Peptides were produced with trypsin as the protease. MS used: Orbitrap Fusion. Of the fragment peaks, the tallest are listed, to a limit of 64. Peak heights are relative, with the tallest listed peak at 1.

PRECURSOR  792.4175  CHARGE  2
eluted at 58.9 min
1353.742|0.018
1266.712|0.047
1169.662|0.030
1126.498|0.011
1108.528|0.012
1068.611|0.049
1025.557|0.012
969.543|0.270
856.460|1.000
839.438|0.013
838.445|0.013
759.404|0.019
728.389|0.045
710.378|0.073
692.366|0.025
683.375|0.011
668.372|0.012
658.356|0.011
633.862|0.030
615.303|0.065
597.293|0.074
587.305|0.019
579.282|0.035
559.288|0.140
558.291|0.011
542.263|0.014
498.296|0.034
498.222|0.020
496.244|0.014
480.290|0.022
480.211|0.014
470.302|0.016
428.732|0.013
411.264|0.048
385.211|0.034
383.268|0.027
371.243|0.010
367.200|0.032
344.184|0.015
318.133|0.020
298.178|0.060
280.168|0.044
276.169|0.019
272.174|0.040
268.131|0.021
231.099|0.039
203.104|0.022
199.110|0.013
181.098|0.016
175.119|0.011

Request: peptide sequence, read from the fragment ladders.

Precursor m/z = 792.4175, charge = 2+, neutral mass = 1582.820 Da.

y series from the C-terminal end, starting value H2O + H+ (19.018):
y1 175.119: +156.101 = R
y2 276.169: +101.050 = T
y? 559.288: +283.119 = perhaps P + W (order unknown)
y? 658.356: +99.068 = V
y? 759.404: +101.048 = T
y? 856.460: +97.056 = P
y? 969.543: +113.083 = L/I
y? 1068.611: +99.068 = V
y? 1169.662: +101.051 = T
y? 1266.712: +97.050 = P
y? 1353.742: +87.030 = S
The whole peptide (MH+) lies 230.09 above the last y ion, matching perhaps E + T (order unknown)

Stepping through the b ions from the N-terminus, beginning from a proton (1.007):
b2 231.099: +230.092 = perhaps E + T, or M + V (order unknown)
b3 318.133: +87.034 = S
b? 615.303: +297.170 = an unread stretch
b? 728.389: +113.086 = L/I
b? 1025.557: +297.168 = an unread stretch

From these steps alone: {230.092}SPTVLPTV{283.119}TR. L is written for L/I.

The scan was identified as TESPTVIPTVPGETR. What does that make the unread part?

TE accounts for the 230.092 gap (calc. 230.090).
PGE accounts for the 283.119 gap (calc. 283.117).
Its calculated mass is 1582.820 Da, and the precursor gives 1582.820.

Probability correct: 0.99
Fragment assignments: 175.119 is y1+ +R; 276.169 is y2+ +T; 559.288 is y5+ +PGE; 658.356 is y6+ +V; 759.404 is y7+ +T; 856.460 is y8+ +P; 428.732 is y8++; 969.543 is y9+ +I; 1068.611 is y10+ +V; 1169.662 is y11+ +T; 1266.712 is y12+ +P; 633.862 is y12++; 1353.742 is y13+ +S; 231.099 is b2+ +TE; 318.133 is b3+ +S; 615.303 is b6+ +PTV; 728.389 is b7+ +I; 1025.557 is b10+ +PTV; 542.263 is y5-NH3+; 838.445 is y8-H2O+; 839.438 is y8-NH3+; 668.372 is y13-H2O++; 498.222 is b5-H2O+; 597.293 is b6-H2O+; 710.378 is b7-H2O+; 203.104 is a2+; 587.305 is a6+; 181.098 is int(PT-H2O); 199.110 is int(PT); 280.168 is int(PTV-H2O); 298.178 is int(PTV); 385.211 is int(SPTV); 411.264 is int(PTVI)